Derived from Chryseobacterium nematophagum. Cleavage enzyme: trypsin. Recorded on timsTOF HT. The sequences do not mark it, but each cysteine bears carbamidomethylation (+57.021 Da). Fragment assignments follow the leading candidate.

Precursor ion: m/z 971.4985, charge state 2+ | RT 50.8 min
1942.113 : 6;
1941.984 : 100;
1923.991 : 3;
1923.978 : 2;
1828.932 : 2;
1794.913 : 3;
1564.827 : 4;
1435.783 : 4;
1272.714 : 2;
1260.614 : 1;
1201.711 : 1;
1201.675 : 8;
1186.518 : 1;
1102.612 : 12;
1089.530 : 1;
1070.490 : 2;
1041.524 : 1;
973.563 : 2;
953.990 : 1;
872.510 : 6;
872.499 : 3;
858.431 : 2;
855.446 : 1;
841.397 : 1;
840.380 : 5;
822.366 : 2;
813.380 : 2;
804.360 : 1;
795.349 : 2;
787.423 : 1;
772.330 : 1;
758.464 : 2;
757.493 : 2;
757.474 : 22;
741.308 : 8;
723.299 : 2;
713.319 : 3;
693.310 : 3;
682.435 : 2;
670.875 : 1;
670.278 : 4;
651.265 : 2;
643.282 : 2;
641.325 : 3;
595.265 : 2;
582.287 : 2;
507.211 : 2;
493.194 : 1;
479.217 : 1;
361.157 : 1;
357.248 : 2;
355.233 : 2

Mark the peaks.
y3 +PLK: 357.248
y6 +PFR: 757.474
y7 +D: 872.499
y9 +MV: 1102.612
y10 +V: 1201.675
y11 +A: 1272.714
y12 +Y: 1435.783
y13 +E: 1564.827
y15 +TE: 1794.913
b4: 507.211
b5 +Y: 670.278
b6 +A: 741.308
b7 +V: 840.380
b9 +MV: 1070.490
b6-H2O: 723.299
b7-H2O: 822.366
a4: 479.217
a6: 713.319
precursor: 1941.984
internal-EEYA: 493.194

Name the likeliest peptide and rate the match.
FTEEYAVMVDPFRPLK (99%)

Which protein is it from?
Homogentisate 1,2-dioxygenase (D1632_15070, A0A3M7L9I7), residues 349 to 364; it is shared, with other genes numbering 1.